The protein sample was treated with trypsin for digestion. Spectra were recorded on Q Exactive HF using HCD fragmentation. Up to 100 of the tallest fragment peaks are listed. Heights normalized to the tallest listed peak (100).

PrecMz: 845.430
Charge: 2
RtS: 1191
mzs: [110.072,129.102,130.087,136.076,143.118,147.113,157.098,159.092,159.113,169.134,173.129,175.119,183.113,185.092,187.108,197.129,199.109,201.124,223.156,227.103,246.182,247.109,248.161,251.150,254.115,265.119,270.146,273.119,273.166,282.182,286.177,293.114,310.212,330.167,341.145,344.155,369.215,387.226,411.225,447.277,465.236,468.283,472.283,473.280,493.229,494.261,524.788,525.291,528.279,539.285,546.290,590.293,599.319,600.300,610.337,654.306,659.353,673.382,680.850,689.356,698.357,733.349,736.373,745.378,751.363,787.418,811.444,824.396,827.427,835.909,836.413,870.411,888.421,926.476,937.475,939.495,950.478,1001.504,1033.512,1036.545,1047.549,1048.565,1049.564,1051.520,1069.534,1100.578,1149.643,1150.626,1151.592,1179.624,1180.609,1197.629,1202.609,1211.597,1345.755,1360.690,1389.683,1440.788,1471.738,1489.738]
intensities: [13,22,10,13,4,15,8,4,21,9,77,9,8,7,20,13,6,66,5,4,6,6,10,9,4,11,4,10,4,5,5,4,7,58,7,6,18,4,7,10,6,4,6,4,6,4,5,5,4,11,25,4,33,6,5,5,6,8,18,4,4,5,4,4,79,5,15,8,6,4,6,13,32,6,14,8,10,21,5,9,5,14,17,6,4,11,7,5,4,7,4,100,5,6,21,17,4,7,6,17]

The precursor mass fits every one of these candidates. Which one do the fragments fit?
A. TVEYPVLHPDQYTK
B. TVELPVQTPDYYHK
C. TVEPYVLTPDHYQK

A, namely TVEYPVLHPDQYTK.

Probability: 0.99
Annotation: 147.113 -> y1 | 248.161 -> y2 | 411.225 -> y3 | 539.285 -> y4 | 654.306 -> y5 | 751.363 -> y6 | 888.421 -> y7 | 1001.504 -> y8 | 1100.578 -> y9 | 1197.629 -> y10 | 599.319 -> y10++ | 1360.690 -> y11 | 680.850 -> y11++ | 1489.738 -> y12 | 745.378 -> y12++ | 201.124 -> b2 | 330.167 -> b3 | 493.229 -> b4 | 689.356 -> b6 | 939.495 -> b8 | 1036.545 -> b9 | 1151.592 -> b10 | 129.102 -> y1-H2O | 130.087 -> y1-NH3 | 733.349 -> y6-H2O | 870.411 -> y7-H2O | 1179.624 -> y10-H2O | 1180.609 -> y10-NH3 | 1471.738 -> y12-H2O | 736.373 -> y12-H2O++ | 183.113 -> b2-H2O | 173.129 -> a2 | 465.236 -> a4 | 836.413 -> precursor-H2O++ | 169.134 -> PV-CO internal | 197.129 -> PV internal | 223.156 -> LH-CO internal | 247.109 -> YT-H2O internal | 251.150 -> LH internal | 265.119 -> YT internal | 293.114 -> EY internal | 310.212 -> PVL internal | 341.145 -> PDQ internal | 473.280 -> YPVL internal | 659.353 -> PVLHPD internal | 110.072 -> immonium H | 136.076 -> immonium Y